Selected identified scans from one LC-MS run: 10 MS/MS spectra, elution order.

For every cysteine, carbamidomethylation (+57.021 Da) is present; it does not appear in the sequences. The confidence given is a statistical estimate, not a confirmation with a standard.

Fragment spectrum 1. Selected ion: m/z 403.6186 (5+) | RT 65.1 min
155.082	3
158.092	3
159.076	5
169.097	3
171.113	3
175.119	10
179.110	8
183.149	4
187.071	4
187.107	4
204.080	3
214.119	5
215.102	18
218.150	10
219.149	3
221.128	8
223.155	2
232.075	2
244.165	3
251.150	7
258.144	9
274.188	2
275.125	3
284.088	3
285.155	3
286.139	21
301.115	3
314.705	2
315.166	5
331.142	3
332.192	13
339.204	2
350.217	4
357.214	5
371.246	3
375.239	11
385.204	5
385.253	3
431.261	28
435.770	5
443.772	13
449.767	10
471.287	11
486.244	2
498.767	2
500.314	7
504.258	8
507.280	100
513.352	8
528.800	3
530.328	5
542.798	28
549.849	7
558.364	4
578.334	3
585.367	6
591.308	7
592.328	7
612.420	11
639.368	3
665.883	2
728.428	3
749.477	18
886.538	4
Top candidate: VDAVQGDCAVLHHVIRPK
How sure: almost certain
Organism: Ruegeria pomeroyi
Peak identities: 187.107 [a2] | 215.102 [b2] | 244.165 [y2] | 258.144 [a3] | 285.155 [internal-VQG] | 286.139 [b3] | 301.115 [internal-QGD] | 331.142 [internal-CAV] | 350.217 [internal-VLH] | 357.214 [a4] | 375.239 [y6(2+)] | 385.204 [b4] | 443.772 [y7(2+)] | 500.314 [y8(2+)] | 513.352 [y4] | 549.849 [y9(2+)] | 585.367 [y10(2+)] | 612.420 [y5] | 749.477 [y6] | 886.538 [y7]

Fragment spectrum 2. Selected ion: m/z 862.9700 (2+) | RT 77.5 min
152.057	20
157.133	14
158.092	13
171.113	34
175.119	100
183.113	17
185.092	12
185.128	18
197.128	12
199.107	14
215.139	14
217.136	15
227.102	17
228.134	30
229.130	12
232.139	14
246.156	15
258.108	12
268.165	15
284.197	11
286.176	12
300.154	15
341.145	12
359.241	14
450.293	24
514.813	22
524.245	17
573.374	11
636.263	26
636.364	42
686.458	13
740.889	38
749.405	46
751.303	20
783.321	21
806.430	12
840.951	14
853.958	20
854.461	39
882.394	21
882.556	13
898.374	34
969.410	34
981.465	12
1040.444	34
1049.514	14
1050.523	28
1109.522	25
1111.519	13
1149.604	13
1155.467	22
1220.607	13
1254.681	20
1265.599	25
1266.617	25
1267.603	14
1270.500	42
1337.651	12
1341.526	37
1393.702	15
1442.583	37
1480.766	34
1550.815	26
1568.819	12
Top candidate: LNPENEEGRLTLIAR
How sure: almost certain
Organism: Ruegeria pomeroyi
Peak identities: 158.092 [y1-NH3] | 175.119 [y1] | 228.134 [b2] | 229.130 [y2-NH3] | 246.156 [y2] | 341.145 [internal-NPE] | 359.241 [y3] | 450.293 [y8(2+)] | 514.813 [y9(2+)] | 573.374 [y5] | 636.364 [y11(2+)] | 686.458 [y6] | 740.889 [y13-NH3(2+)] | 749.405 [y13(2+)] | 806.430 [y14(2+)] | 853.958 [parent-H2O(2+)] | 854.461 [parent-NH3(2+)] | 882.556 [y8-NH3] | 1254.681 [y11-NH3] | 1480.766 [y13-NH3] | 1550.815 [b14]

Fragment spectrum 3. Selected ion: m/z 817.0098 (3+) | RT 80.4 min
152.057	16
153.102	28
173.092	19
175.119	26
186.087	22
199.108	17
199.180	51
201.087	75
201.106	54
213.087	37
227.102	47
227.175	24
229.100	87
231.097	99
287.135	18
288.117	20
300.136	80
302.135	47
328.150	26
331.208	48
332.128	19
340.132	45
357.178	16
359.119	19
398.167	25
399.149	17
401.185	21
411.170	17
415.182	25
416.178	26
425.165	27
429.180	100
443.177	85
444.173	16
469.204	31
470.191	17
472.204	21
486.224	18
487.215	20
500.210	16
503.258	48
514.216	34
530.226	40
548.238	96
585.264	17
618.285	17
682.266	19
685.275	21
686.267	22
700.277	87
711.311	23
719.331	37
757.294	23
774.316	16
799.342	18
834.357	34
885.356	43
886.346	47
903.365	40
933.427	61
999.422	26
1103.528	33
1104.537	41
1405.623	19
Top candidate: ANTEASEAEPETDAADVAEPMAET
How sure: highly likely
Organism: Ruegeria pomeroyi
Peak identities: 186.087 [b2] | 231.097 [y2-H2O] | 287.135 [b3] | 288.117 [internal-EAS] | 300.136 [internal-PMA] | 302.135 [y3-H2O] | 328.150 [internal-PET] | 332.128 [internal-MAE] | 357.178 [internal-AADV] | 398.167 [b4-H2O] | 399.149 [b4-NH3] | 415.182 [internal-DVAE] | 416.178 [b4] | 429.180 [internal-AEPM] | 443.177 [internal-PETD] | 469.204 [b5-H2O] | 470.191 [b5-NH3] | 487.215 [b5] | 514.216 [internal-PETDA] | 530.226 [y5-H2O] | 548.238 [y5] | 685.275 [b7-H2O] | 686.267 [b7-NH3] | 757.294 [b8-NH3] | 885.356 [b9-H2O] | 886.346 [b9-NH3] | 903.365 [b9]

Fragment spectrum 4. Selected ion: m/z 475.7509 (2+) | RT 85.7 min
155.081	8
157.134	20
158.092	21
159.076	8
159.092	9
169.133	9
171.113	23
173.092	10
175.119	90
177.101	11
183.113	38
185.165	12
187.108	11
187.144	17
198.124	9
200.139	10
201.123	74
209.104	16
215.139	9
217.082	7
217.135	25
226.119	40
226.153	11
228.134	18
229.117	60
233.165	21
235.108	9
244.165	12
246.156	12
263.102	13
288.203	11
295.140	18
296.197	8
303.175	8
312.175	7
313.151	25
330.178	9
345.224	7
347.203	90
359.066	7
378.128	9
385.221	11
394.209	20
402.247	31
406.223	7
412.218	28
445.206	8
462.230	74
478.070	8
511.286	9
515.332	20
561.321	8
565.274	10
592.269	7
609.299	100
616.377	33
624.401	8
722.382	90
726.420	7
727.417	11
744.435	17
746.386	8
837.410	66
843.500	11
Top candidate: LDLFDTAR
How sure: almost certain
Organism: Ruegeria pomeroyi
Peak identities: 155.081 [internal-TA-H2O] | 158.092 [y1-NH3] | 173.092 [internal-TA] | 175.119 [y1] | 201.123 [a2] | 217.082 [internal-DT] | 229.117 [b2] | 235.108 [internal-FD-CO] | 246.156 [y2] | 263.102 [internal-FD] | 330.178 [y3-NH3] | 347.203 [y3] | 445.206 [y4-NH3] | 462.230 [y4] | 592.269 [y5-NH3] | 609.299 [y5] | 722.382 [y6] | 837.410 [y7]
Probably co-isolated: AVPQSVVQTINIR (3+, m/z 475.61): 171.113 [b2] | 288.203 [y2] | 402.247 [y3] | 515.332 [y4] | 616.377 [y5] | 744.435 [y6] | 843.500 [y7]

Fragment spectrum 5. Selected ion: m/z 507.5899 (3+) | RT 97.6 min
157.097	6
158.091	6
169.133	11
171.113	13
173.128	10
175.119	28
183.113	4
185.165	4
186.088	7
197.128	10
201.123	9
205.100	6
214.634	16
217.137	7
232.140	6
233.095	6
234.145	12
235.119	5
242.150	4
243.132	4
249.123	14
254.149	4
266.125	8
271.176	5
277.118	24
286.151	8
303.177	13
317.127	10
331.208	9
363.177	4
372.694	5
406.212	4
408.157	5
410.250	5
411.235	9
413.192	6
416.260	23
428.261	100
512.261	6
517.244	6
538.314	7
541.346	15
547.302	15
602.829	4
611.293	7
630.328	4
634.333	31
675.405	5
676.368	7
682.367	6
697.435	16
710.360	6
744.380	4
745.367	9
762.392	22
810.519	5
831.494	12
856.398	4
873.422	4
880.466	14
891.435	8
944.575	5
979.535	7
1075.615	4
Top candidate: VTMGQLEQSMIQR
How sure: almost certain
Organism: Ruegeria pomeroyi
Peak identities: 158.091 [y1-NH3] | 173.128 [a2] | 175.119 [y1] | 183.113 [b2-H2O] | 201.123 [b2] | 286.151 [y2-NH3] | 303.177 [y2] | 317.127 [internal-MGQ] | 372.694 [y6-H2O(2+)] | 416.260 [y3] | 517.244 [b5] | 547.302 [y4] | 630.328 [b6] | 634.333 [y5] | 744.380 [y6-H2O] | 745.367 [y6-NH3] | 762.392 [y6] | 873.422 [y7-H2O] | 891.435 [y7]
Probably co-isolated: TPHQFVLGVIPVGR (3+, m/z 507.30): 232.140 [y2] | 331.208 [y3] | 428.261 [y4] | 541.346 [y5] | 611.293 [b5] | 697.435 [y7] | 710.360 [b6] | 810.519 [y8] | 880.466 [b8] | 979.535 [b9]

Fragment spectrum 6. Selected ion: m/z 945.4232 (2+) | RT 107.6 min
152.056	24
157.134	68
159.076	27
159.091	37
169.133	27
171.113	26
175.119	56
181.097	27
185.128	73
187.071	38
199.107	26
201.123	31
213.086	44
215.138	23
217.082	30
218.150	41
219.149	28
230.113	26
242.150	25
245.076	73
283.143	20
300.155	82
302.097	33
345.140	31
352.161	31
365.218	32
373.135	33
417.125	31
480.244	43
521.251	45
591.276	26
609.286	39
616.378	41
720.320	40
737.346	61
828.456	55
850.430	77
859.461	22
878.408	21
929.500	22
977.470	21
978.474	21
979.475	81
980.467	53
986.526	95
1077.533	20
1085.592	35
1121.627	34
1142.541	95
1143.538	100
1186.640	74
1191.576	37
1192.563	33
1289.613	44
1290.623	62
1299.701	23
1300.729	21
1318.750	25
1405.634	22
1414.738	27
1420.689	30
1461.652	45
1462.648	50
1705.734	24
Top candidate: IADEGDFYEIQEDFAK
How sure: almost certain
Organism: Ruegeria pomeroyi
Peak identities: 157.134 [a2] | 185.128 [b2] | 201.123 [y2-NH3] | 218.150 [y2] | 300.155 [b3] | 302.097 [internal-DEG] | 365.218 [y3] | 373.135 [internal-QED] | 417.125 [internal-DEGD] | 480.244 [y4] | 591.276 [y5-H2O] | 609.286 [y5] | 720.320 [y6-NH3] | 737.346 [y6] | 850.430 [y7] | 979.475 [y8] | 1142.541 [y9] | 1143.538 [y9 M+1] | 1289.613 [y10] | 1290.623 [y10 M+1] | 1461.652 [y12] | 1462.648 [y12 M+1] | 1705.734 [y14]

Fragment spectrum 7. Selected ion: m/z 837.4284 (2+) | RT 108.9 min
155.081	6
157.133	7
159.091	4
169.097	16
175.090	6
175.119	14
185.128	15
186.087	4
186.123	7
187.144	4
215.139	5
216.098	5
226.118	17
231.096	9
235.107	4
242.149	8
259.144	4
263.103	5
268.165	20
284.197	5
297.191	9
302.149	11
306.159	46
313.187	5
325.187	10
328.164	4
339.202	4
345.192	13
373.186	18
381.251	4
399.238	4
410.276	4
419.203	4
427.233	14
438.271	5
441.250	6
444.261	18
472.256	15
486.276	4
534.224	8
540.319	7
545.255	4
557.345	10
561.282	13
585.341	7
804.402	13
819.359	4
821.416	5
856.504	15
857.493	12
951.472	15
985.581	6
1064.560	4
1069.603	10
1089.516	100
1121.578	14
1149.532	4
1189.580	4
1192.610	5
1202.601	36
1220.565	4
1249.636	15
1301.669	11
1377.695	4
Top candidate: FGPAVLPQMQAIDMR
How sure: highly likely
Organism: Ruegeria pomeroyi
Peak identities: 175.119 [y1] | 226.118 [internal-GPA] | 268.165 [internal-PAV] | 284.197 [internal-AVL] | 302.149 [b3] | 306.159 [y2] | 313.187 [internal-QAI] | 325.187 [internal-GPAV] | 339.202 [internal-LPQ] | 345.192 [a4] | 373.186 [b4] | 381.251 [internal-PAVL] | 438.271 [internal-VLPQ] | 444.261 [a5] | 472.256 [b5] | 557.345 [a6] | 585.341 [b6] | 1089.516 [y9] | 1202.601 [y10] | 1301.669 [y11]

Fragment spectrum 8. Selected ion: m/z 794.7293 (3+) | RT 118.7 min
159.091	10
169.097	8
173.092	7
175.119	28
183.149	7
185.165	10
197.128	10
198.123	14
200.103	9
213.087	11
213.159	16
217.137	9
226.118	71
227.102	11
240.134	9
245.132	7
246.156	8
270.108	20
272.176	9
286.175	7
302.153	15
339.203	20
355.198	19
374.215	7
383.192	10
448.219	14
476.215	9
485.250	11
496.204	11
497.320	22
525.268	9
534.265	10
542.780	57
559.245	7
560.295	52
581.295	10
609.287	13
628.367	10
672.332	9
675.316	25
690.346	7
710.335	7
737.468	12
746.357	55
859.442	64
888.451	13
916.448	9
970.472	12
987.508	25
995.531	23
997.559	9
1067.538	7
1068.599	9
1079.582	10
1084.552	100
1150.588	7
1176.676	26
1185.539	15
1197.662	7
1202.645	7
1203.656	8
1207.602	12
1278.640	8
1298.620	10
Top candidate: FGDGVITPEPDGIPQLADWQAR
How sure: almost certain
Organism: Ruegeria pomeroyi
Peak identities: 159.091 [Imm-W] | 175.119 [y1] | 185.165 [internal-VI-CO] | 198.123 [internal-PQ-CO] | 200.103 [internal-QA] | 213.087 [internal-PD] | 213.159 [internal-VI] | 226.118 [internal-PQ] | 227.102 [internal-PE] | 246.156 [y2] | 270.108 [internal-PDG] | 339.203 [internal-IPQ] | 374.215 [y3] | 383.192 [internal-PDGI] | 448.219 [a5] | 476.215 [b5] | 485.250 [y8-H2O(2+)] | 496.204 [internal-PEPDG] | 525.268 [internal-PQLAD] | 534.265 [y9-NH3(2+)] | 542.780 [y9(2+)] | 560.295 [y4] | 609.287 [internal-PEPDGI] | 672.332 [b7-H2O] | 675.316 [y5] | 690.346 [b7] | 746.357 [y6] | 859.442 [y7] | 888.451 [a9] | 916.448 [b9] | 970.472 [y8-NH3] | 987.508 [y8] | 1067.538 [y9-NH3] | 1084.552 [y9] | 1185.539 [b12] | 1298.620 [b13]

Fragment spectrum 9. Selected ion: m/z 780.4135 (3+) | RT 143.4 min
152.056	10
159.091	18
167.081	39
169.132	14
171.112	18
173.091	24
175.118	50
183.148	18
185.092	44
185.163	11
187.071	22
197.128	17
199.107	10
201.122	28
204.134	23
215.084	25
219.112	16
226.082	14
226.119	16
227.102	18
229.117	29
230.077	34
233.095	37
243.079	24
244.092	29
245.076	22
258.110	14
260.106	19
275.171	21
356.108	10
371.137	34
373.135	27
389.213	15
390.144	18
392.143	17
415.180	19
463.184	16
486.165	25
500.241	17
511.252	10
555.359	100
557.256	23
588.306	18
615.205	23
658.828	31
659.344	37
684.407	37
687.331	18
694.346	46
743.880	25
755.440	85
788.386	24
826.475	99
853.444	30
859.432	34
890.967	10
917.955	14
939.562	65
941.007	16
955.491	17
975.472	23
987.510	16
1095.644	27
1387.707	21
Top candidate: ADLDAALEAMTAAGVLAAEPVALR
How sure: highly likely
Organism: Ruegeria pomeroyi
Peak identities: 175.118 [y1] | 187.071 [b2] | 258.110 [internal-DAA] | 415.180 [b4] | 555.359 [y5] | 557.256 [b6] | 684.407 [y6] | 755.440 [y7] | 826.475 [y8] | 939.562 [y9] | 1095.644 [y11]
Probably co-isolated: EMQDEFAVASQNKAEAAQNAGK (3+, m/z 779.70): 204.134 [y2] | 275.171 [y3] | 389.213 [y4] | 588.306 [y6] | 659.344 [y7] | 788.386 [y8]

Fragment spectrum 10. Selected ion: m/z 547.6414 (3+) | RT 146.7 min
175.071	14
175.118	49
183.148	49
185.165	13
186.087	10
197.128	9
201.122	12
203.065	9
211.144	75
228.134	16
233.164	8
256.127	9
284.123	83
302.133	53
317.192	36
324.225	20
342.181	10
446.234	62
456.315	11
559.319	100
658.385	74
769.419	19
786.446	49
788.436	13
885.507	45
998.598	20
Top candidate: DSVMPLIVQVLEAAR
How sure: almost certain
Organism: Ruegeria pomeroyi
Peak identities: 175.071 [a2] | 175.118 [y1] | 183.148 [internal-PL-CO] | 203.065 [b2] | 211.144 [internal-PL] | 228.134 [internal-VQ] | 284.123 [b3-H2O] | 302.133 [b3] | 317.192 [y3] | 324.225 [internal-PLI] | 342.181 [internal-MPL] | 446.234 [y4] | 559.319 [y5] | 658.385 [y6] | 769.419 [y7-NH3] | 786.446 [y7] | 885.507 [y8] | 998.598 [y9]

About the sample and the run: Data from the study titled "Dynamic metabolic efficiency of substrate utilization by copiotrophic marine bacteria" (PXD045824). Species listed for the study: Alteromonas macleodii and Ruegeria pomeroyi DSS-3. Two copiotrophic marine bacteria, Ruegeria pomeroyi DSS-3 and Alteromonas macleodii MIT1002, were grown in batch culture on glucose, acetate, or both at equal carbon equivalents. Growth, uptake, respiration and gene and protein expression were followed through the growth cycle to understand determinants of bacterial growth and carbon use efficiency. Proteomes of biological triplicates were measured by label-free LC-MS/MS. Sample details: strain: DSS-3; material: cells; medium: glucose + acetate. The proteins had been digested by trypsin. Mass spectrometer used: Orbitrap Fusion.